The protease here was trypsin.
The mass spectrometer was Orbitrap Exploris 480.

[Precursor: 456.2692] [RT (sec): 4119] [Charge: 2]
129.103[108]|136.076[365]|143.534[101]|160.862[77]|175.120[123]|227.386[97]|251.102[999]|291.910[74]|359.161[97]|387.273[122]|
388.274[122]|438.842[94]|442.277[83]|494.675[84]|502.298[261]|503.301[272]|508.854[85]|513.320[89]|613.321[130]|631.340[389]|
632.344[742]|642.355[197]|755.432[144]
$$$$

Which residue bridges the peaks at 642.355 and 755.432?
The peaks are 113.077 apart, matching leucine or isoleucine (L/I) with residue mass 113.084.

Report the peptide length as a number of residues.
9 residues.

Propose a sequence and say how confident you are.
  GVIEAPIGR | 99%

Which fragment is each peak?
129.103 is a2 | 175.120 is y1 | 442.277 is y4 | 513.320 is y5 | 642.355 is y6 | 755.432 is y7

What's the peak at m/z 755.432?
What appears at m/z 755.432 is y7, namely the last 7 residues (IEAPIGR), charge 1+.

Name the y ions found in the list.
y1, y4, y5, y6 and y7.